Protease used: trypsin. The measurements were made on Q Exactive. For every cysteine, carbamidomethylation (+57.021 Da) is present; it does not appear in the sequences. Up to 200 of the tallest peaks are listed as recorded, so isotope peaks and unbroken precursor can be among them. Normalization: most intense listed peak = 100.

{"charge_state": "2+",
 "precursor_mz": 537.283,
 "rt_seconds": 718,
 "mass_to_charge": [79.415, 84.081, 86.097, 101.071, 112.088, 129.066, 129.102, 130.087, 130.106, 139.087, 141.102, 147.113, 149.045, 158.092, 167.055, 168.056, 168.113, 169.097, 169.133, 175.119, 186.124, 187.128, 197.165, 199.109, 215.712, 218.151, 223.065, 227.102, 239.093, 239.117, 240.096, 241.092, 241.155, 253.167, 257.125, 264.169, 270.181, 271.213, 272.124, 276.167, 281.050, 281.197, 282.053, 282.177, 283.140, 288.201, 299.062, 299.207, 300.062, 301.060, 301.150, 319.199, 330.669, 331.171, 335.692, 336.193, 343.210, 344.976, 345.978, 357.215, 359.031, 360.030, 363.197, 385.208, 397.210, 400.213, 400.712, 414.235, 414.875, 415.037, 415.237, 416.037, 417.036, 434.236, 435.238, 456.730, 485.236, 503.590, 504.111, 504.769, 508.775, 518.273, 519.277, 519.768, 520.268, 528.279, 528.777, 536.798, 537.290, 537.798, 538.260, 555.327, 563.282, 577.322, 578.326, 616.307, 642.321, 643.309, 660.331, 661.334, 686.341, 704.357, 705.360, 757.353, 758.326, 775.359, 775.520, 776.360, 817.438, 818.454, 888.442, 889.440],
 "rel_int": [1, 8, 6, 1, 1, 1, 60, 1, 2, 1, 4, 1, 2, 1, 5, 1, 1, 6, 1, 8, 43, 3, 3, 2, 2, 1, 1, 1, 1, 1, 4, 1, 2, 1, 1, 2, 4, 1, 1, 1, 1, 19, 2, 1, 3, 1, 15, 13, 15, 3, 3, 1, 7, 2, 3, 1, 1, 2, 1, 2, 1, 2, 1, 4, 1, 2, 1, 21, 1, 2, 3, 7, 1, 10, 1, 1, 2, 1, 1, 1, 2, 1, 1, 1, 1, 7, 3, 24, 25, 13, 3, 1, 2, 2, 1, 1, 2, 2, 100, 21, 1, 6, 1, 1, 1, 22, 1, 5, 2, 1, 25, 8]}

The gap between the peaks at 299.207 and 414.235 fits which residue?
The gap comes to 115.028. The residue that fits is aspartate (D), residue mass 115.027.

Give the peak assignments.
175.12 -> y1 +R | 276.17 -> y2 +T | 363.20 -> y3 +S | 434.24 -> y4 +A | 563.28 -> y5 +E | 660.33 -> y6 +P | 330.67 -> y6^2 | 775.36 -> y7 +D | 888.44 -> y8 +L | 508.78 -> y9^2 +K | 186.12 -> b2 +GK | 299.21 -> b3 +L | 414.24 -> b4 +D | 158.09 -> y1-17 | 642.32 -> y6-18 | 643.31 -> y6-17 | 757.35 -> y7-18 | 758.33 -> y7-17 | 168.11 -> b2-18 | 169.10 -> b2-17 | 281.20 -> b3-18 | 397.21 -> b4-17 | 271.21 -> a3 | 528.28 -> precursor-18^2 | 199.11 -> internal PE-28 | 227.10 -> internal PE | 357.22 -> internal KLD | 84.08 -> Imm-K-17 | 86.10 -> Imm-L/I | 112.09 -> Imm-R-17 | 187.13 -> b2+i | 331.17 -> y6^2+i | 415.24 -> b4+i | 435.24 -> y4+i | 528.78 -> precursor-18^2+i | 661.33 -> y6+i | 776.36 -> y7+i | 889.44 -> y8+i

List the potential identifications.
GKLDPEASTR
Probability correct: 0.99